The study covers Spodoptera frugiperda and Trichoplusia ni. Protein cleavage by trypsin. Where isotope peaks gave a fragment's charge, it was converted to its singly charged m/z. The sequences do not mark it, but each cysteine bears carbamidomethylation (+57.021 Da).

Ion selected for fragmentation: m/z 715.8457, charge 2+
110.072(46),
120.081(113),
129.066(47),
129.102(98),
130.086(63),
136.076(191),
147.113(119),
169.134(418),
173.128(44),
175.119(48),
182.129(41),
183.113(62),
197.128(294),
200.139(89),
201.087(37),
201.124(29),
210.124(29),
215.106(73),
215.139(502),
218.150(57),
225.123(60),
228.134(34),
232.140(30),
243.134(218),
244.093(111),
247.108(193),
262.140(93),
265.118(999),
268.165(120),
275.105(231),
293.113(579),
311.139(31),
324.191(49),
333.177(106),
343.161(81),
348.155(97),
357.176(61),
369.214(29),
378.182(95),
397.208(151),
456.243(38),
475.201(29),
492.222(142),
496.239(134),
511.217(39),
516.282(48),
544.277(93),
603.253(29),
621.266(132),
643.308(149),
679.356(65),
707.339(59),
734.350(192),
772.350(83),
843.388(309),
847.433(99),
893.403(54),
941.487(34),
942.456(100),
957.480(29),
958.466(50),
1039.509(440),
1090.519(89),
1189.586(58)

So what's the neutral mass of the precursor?
Evaluating 2 × (m/z − 1.00728) gives 1429.677 Da.

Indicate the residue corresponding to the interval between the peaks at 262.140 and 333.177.
Observed 71.037, residue mass 71.037, matched to alanine (A).

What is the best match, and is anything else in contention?
EYVPVAEFYADK
Match confidence: very strong, 99%
Also possible: -

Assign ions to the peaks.
120.08 Imm-F
129.10 y(1)-H2O
130.09 y(1)-NH3
136.08 Imm-Y
147.11 y(1)
169.13 internal VP-CO
197.13 internal VP
201.09 internal AE
262.14 y(2)
265.12 a(2)
268.17 internal PVA
275.11 b(2)-H2O
293.11 b(2)
311.14 internal FY
333.18 y(3)
348.16 internal AEF
397.21 internal PVAE
496.24 y(4)
511.22 internal AEFY
544.28 internal PVAEF
643.31 y(5)
707.34 internal PVAEFY
772.35 y(6)
843.39 y(7)
942.46 y(8)
1039.51 y(9)

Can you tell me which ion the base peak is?
The ion a(2) accounts for m/z 265.118: the first 2 residues (EY), charge 1+, minus CO.